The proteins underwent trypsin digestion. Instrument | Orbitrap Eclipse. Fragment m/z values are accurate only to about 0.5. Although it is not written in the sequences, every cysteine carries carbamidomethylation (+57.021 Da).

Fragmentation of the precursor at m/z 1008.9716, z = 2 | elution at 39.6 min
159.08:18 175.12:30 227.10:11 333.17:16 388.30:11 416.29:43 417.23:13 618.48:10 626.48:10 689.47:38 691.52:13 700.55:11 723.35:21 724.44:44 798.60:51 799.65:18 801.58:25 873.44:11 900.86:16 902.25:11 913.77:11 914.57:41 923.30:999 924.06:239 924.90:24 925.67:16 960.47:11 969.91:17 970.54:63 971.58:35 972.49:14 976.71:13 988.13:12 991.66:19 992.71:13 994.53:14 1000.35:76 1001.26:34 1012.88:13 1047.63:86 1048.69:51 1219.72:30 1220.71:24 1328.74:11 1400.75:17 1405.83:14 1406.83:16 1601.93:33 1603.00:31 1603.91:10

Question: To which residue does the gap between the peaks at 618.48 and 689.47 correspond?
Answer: With a residue mass of 71.04, alanine (A) matches the gap of 70.99.

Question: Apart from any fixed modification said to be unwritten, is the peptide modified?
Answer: No, none to report.

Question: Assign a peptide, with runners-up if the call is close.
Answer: GDSRPVGEGDATGEAWVASR (firm)

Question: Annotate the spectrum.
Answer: 923.30 [y18^2+]; 1047.63 [y10]; 970.54 [b10]; 798.60 [b8]; 1048.69 [y10 13C]; 416.29 [b4]; 689.47 [y6]; 1601.93 [y16]; 1603.00 [y16 13C]; 1219.72 [y12]; 175.12 [y1]; 1220.71 [y12 13C]; 799.65 [b8 13C]; 417.23 [b4 13C]; 618.48 [y5]

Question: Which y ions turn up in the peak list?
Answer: y1, y5, y6, y10, y12, y16 and y18.